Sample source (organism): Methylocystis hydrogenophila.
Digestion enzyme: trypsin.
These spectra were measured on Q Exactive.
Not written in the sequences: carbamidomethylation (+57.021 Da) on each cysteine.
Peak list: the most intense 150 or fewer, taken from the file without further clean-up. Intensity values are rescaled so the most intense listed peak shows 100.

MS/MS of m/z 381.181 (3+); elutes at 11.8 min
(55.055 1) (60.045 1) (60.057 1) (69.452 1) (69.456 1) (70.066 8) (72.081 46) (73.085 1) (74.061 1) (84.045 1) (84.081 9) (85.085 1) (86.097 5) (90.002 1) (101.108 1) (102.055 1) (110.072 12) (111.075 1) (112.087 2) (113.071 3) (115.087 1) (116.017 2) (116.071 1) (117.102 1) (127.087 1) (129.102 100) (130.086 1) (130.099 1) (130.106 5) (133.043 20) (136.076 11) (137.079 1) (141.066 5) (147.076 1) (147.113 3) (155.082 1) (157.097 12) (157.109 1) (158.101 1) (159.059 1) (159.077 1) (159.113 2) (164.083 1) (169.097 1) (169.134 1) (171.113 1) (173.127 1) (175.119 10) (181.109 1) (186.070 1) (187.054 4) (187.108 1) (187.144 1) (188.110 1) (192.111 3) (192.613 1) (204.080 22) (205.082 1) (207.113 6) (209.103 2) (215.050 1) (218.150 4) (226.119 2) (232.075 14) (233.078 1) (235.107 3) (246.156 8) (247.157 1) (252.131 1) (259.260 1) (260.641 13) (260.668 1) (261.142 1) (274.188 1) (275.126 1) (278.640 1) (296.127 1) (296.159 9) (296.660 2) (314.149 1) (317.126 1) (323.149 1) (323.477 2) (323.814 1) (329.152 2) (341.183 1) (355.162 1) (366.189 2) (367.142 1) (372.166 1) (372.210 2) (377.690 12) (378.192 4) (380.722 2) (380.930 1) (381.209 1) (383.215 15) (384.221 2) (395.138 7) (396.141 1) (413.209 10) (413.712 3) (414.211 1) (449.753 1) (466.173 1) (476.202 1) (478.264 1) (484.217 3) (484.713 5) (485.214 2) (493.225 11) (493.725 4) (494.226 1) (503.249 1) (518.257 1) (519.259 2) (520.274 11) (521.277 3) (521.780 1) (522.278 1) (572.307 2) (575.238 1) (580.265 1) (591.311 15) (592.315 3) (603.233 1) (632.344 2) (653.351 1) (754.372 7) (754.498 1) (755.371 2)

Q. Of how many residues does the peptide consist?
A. It contains 10 residues.

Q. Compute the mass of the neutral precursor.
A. It comes to 1140.521 Da, via (m/z − 1.00728) × 3.

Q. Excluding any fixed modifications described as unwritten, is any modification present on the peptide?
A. No, there is none to report.

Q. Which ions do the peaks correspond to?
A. 175.12 -> y1; 246.16 -> y2; 383.22 -> y3; 192.11 -> y3 2+; 520.27 -> y4; 260.64 -> y4 2+; 591.31 -> y5; 296.16 -> y5 2+; 754.37 -> y6; 377.69 -> y6 2+; 413.21 -> y7 2+; 493.23 -> y8 2+; 329.15 -> y8 3+; 157.10 -> b2; 317.13 -> b3; 484.22 -> b9 2+; 157.11 -> y1-H2O; 366.19 -> y3-NH3; 503.25 -> y4-NH3; 252.13 -> y4-NH3 2+; 484.71 -> y8-NH3 2+; 129.10 -> a2; 181.11 -> internal AH-CO; 204.08 -> internal CA-CO; 207.11 -> internal AY-CO; 209.10 -> internal AH; 232.08 -> internal CA; 235.11 -> internal AY; 275.13 -> internal HH; 372.17 -> internal YAH; 395.14 -> internal CAY; 466.17 -> internal CAYA; 72.08 -> imm V; 110.07 -> imm H; 112.09 -> imm R-NH3; 133.04 -> imm C(cam); 136.08 -> imm Y; 73.09 -> imm V isotope; 111.08 -> imm H isotope; 130.11 -> a2 isotope; 137.08 -> imm Y isotope; 158.10 -> b2 isotope; 192.61 -> y3 2+ isotope; 205.08 -> internal CA-CO isotope; 233.08 -> internal CA isotope; 247.16 -> y2 isotope; 261.14 -> y4 2+ isotope; 296.66 -> y5 2+ isotope; 378.19 -> y6 2+ isotope; 384.22 -> y3 isotope; 396.14 -> internal CAY isotope; 413.71 -> y7 2+ isotope; 414.21 -> y7 2+ 2nd isotope; 485.21 -> y8-NH3 2+ isotope; 493.73 -> y8 2+ isotope; 494.23 -> y8 2+ 2nd isotope; 521.28 -> y4 isotope; 522.28 -> y4 2nd isotope; 592.32 -> y5 isotope; 755.37 -> y6 isotope

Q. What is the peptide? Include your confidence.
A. GVCAYAHHAR (prob. 99%)